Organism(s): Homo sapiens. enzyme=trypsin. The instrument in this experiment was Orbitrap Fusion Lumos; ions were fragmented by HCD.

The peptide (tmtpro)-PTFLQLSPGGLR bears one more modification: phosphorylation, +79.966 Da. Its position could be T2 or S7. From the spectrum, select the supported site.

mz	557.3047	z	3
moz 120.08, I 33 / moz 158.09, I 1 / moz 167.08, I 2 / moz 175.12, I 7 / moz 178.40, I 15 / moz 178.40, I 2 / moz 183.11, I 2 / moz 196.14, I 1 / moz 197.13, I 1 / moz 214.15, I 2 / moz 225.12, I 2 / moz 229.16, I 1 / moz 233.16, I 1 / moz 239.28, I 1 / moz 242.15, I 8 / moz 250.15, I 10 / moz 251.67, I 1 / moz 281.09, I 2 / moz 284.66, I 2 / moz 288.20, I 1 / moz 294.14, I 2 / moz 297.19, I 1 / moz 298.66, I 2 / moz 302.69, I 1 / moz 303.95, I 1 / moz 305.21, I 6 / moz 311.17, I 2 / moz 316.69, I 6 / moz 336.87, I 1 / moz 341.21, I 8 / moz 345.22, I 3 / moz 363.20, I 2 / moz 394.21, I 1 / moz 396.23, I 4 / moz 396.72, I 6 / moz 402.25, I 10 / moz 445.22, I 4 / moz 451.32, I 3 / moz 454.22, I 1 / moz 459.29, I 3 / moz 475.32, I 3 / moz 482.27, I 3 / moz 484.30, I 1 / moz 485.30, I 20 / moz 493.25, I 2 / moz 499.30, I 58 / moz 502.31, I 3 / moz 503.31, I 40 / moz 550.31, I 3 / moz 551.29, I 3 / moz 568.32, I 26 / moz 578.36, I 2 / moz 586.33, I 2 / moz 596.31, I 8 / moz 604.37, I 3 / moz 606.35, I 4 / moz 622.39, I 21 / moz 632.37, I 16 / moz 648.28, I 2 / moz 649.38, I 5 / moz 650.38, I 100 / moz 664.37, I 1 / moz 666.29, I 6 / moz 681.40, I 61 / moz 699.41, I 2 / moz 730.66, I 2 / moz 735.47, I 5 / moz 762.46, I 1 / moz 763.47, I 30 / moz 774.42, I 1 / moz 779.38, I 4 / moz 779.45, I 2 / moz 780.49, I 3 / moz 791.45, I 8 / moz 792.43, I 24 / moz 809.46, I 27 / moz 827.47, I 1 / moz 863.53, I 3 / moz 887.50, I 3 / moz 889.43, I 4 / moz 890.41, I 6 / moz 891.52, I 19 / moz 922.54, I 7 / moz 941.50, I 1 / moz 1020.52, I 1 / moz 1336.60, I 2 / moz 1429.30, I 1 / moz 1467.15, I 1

Placement on S7 fits b_2 at 503.31, b_3 at 650.38 and b_4 at 763.47; placement on T2 does not. (tmtpro)-PTFLQLS(ph)PGGLR, modified at S7.

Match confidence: very high
Identified fragments: 120.08 (imm F); 158.09 (y_1-NH3); 175.12 (y_1); 214.15 (int. LQ-CO); 242.15 (int. LQ); 250.15 (y_5^2); 281.09 (int. LS(ph)); 284.66 (y_6-H3PO4^2); 288.20 (y_2); 305.21 (whole tag); 341.21 (y_7-H3PO4^2); 345.22 (y_3); 402.25 (y_4); 445.22 (y_8-H2O^2); 454.22 (y_8^2); 475.32 (a_2); 482.27 (y_5-NH3); 485.30 (b_2-H2O); 499.30 (y_5); 503.31 (b_2); 568.32 (y_6-H3PO4); 622.39 (a_3); 632.37 (b_3-H2O); 648.28 (y_6-H2O); 650.38 (b_3); 666.29 (y_6); 681.40 (y_7-H3PO4); 735.47 (a_4); 763.47 (b_4); 779.38 (y_7); 809.46 (y_8-H3PO4); 863.53 (a_5); 889.43 (y_8-H2O); 890.41 (y_8-NH3); 891.52 (b_5); 922.54 (y_9-H3PO4); 1020.52 (y_9)